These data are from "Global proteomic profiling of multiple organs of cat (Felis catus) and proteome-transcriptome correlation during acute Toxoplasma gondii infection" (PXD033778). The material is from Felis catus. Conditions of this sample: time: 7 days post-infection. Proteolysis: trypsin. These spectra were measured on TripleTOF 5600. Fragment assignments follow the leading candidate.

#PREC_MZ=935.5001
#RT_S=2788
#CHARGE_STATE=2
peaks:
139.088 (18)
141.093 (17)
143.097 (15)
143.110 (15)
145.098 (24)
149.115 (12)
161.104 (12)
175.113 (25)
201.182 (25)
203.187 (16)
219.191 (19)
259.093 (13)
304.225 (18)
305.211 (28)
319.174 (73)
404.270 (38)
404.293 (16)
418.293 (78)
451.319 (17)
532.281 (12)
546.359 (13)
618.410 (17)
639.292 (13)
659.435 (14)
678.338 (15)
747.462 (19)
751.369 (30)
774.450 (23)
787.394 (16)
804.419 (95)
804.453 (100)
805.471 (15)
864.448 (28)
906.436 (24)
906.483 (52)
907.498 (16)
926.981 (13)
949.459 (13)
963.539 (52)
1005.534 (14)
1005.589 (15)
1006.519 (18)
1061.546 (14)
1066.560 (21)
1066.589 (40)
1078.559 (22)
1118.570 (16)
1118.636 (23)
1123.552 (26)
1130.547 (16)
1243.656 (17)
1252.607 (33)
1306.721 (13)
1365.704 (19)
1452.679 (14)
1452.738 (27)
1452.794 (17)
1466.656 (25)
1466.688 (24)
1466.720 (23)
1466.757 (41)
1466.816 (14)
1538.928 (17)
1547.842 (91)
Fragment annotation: 418.293 b1 | 618.410 b3 | 747.462 b4 | 926.981 precursor-NH3^2 | 1066.560 b7 | 1123.552 y10 | 1252.607 y11 | 1365.704 y12 | 1452.738 y13
Peptide: (itraq8)-LSLEFGDPANSLFR (prob. 0.90)
Share of listed intensity explained: 15%
Bond coverage: 5 of 13
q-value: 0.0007
Measured neutral mass: 1868.986 Da
Stretches of unproven order: F5-D7, P8-R14